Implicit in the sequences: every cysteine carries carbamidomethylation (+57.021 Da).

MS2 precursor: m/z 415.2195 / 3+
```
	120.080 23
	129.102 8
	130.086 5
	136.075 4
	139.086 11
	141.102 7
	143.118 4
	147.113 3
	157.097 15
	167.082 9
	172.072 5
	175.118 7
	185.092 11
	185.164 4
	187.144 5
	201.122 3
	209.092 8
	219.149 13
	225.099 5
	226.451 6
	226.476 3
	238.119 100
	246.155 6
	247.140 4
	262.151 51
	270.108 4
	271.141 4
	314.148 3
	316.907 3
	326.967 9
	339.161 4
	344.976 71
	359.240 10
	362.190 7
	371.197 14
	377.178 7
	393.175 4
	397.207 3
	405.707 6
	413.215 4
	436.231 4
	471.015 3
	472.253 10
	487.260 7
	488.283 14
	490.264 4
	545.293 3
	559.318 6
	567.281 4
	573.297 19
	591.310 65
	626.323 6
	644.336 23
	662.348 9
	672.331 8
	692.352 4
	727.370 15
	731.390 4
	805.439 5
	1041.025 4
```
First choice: NGVFVTNVEHK
Confidence in the match: 0.90
Formula: C55H86N16O17; Calculated monoisotopic mass: 1242.6357 Da; Mass error: +0.8 ppm; Matched intensity: 12%; Cleavages seen: 6 of 10; Measured neutral mass: 1242.637 Da
Peak annotations: imm. F = 120.080 | y1-18 = 129.102 | y1-17 = 130.086 | y1 = 147.113 | b2 = 172.072 | b3 = 271.141 | y3 = 413.215 | y8^2 = 487.260 | y5 = 626.323 | y6 = 727.370

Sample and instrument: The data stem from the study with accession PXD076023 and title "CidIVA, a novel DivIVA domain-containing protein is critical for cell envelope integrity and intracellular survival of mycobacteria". The sample: organism: Mycobacterium smegmatis; material: cell lysate immunoprecipitate; treatment: anti-FLAG pull-down; time: 12 h growth. Digestion: trypsin. Fragmentation: HCD; instrument: orbitrap.